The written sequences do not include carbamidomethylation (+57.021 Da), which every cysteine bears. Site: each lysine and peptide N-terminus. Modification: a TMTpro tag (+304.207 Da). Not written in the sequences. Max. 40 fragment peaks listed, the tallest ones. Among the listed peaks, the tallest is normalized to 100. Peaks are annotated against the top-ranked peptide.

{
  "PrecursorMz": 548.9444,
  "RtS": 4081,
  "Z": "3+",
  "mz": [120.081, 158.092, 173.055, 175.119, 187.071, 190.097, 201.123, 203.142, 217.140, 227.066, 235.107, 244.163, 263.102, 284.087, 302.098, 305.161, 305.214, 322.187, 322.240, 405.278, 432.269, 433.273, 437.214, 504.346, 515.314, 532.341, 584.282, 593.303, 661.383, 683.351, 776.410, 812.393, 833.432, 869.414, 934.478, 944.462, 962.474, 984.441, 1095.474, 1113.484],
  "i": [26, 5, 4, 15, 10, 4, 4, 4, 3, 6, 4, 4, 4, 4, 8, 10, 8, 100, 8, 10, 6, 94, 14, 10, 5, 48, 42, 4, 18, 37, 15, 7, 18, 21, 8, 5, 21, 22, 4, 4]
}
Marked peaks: 322.19 [y(2)]; 433.27 [b(1)]; 532.34 [b(2)]; 584.28 [y(4)]; 683.35 [y(5)]; 120.08 [F immonium]; 984.44 [y(8)]; 962.47 [b(6)]; 869.41 [y(7)]; 661.38 [b(3)]; 833.43 [b(5)]; 175.12 [y(1)]; 776.41 [b(4)]; 437.21 [y(3)]; 305.16 [y(2)-17]; 405.28 [a(1)]; 504.35 [a(2)]; 187.07 [int. GE]; 305.21 [cleaved tag]; 302.10 [int. EDG]; 934.48 [a(6)]; 812.39 [y(6)]; 158.09 [y(1)-17]; 944.46 [b(6)-18]; 515.31 [b(2)-17]; 173.06 [int. DG]; 263.10 [int. FD]; 284.09 [int. EDG-18]; 1113.48 [y(9)]; 235.11 [int. FD-28]; 1095.47 [y(9)-18]
Candidate peptides:
1. QVEDGEVFDFR (secure)
Mods: only the fixed ones
Chemical formula: C67[13C]7H110N16[15N]2O24
Calculated mass: 1643.8116 Da
Precursor error: -0.1 ppm
Intensity explained: 93%
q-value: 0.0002
Observed mass: 1643.811 Da
Residues whose order the peaks leave open: none

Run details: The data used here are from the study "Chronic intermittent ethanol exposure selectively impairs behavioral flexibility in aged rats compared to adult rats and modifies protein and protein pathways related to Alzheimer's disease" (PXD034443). Material from Rattus norvegicus was analysed. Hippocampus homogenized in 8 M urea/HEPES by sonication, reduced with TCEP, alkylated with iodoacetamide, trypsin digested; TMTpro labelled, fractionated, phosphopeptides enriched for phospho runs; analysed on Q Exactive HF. Experimental condition: material: hippocampus; time: aged (70 weeks old at start); tmt mix: ethanol gavage and water gavage rats; fraction: 11. Cleaved with trypsin. The data come from Q Exactive HF.